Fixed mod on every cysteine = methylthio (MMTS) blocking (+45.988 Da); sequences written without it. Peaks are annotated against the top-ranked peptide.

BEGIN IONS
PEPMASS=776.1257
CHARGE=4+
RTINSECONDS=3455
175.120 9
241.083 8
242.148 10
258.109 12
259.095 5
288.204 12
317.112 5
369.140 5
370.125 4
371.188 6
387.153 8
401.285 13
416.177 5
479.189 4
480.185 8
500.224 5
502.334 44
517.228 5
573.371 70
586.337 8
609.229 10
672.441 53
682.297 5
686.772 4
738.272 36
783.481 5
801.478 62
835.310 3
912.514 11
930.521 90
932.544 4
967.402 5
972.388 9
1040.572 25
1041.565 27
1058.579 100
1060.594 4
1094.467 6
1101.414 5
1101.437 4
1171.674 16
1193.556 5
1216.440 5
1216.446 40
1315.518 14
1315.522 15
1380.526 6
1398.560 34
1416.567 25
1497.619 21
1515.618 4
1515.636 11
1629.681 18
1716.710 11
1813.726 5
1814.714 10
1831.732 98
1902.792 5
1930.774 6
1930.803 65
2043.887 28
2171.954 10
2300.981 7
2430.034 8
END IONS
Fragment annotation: 175.12: y1 +R, 288.20: y2 +L, 401.29: y3 +L, 502.33: y4 +T, 573.37: y5 +A, 672.44: y6 +V, 801.48: y7 +E, 930.52: y8 +E, 1058.58: y9 +Q, 1171.67: y10 +I, 586.34: y10^2+, 480.19: b4, 609.23: b5 +E, 738.27: b6 +E, 835.31: b7 +P, 972.39: b8 +H, 1101.41: b9 +E, 1216.45: b10 +D, 1315.52: b11 +V, 1416.57: b12 +T, 1515.64: b13 +V, 1629.68: b14 +N, 1716.71: b15 +S, 1831.73: b16 +D, 1930.80: b17 +V, 2043.89: b18 +I, 2171.95: b19 +Q, 2300.98: b20 +E, 2430.03: b21 +E, 783.48: y7-H2O, 912.51: y8-H2O, 1040.57: y9-H2O, 1041.57: y9-NH3, 1398.56: b12-H2O, 1497.62: b13-H2O, 1813.73: b16-H2O, 1814.71: b16-NH3, 1902.79: a17, 241.08: internal-EE-H2O, 242.15: internal-IQ, 258.11: internal-QE, 259.10: internal-EE, 317.11: internal-NSD, 369.14: internal-QEE-H2O, 371.19: internal-IQE, 387.15: internal-QEE, 416.18: internal-VNSD, 479.19: internal-PHED
Candidate sequences:
1. [+42.0106]-ADNHEEPHEDVTVNSDVIQEEVATLLR: 99%
Theoretical neutral mass: 3100.4585 Da
Error: +4.9 ppm
Intensity explained: 93%
Bond coverage: 23 of 26
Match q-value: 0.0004
Protein match: Dynein light chain, putative (Tb11.02.1135, Q386E6)
Location: 2-28
Measured neutral mass: 3100.474 Da

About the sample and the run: Sample organism: Trypanosoma brucei. Sample conditions: genotype: PIH1D1 RNAi knockdown. Protein digestion was performed with trypsin. Acquisition instrument: TripleTOF 5600.